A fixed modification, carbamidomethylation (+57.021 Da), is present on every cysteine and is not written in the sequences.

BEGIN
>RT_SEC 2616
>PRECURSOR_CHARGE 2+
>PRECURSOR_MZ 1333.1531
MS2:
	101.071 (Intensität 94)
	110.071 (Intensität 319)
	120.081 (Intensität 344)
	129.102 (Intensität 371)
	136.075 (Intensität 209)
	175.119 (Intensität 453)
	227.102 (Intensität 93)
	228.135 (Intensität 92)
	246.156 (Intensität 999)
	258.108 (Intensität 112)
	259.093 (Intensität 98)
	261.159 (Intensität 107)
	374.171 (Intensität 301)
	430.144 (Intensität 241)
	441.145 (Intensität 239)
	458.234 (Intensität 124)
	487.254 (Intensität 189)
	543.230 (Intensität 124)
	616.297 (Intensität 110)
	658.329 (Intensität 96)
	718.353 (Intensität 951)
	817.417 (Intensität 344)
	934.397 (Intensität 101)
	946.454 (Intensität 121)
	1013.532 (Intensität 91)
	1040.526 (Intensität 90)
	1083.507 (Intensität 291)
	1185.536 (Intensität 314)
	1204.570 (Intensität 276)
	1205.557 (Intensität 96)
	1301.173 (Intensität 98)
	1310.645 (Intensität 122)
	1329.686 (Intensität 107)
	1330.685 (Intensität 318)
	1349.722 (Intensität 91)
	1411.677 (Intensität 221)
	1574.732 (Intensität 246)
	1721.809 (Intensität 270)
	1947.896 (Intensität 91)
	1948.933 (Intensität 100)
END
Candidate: KEPFELEAFYTNLHEVPYPDAR, probability 99%
PTMs: none | Calculated monoisotopic mass: 2664.2860 Da | Share of listed intensity explained: 68% | Source protein: Heat shock 70 kDa protein 4L (HSPA4L, O95757) | Precursor neutral mass: 2664.292 Da
Matched peaks: 110.071 (immonium H), 120.081 (immonium F), 136.075 (immonium Y), 175.119 (y1), 227.102 (int EP), 228.135 (int NL), 246.156 (y2), 374.171 (int EPF), 458.234 (y4), 487.254 (int PFEL), 616.297 (int PFELE), 718.353 (y6), 817.417 (y7), 946.454 (y8), 1083.507 (y9), 1204.570 (y20^2+), 1310.645 (y11), 1411.677 (y12), 1574.732 (y13), 1721.809 (y14), 1947.896 (b16)

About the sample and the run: The sample derives from Homo sapiens. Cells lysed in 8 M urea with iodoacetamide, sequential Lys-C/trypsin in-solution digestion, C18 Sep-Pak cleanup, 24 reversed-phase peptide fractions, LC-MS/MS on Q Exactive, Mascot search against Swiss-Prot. Dissociation method: HCD.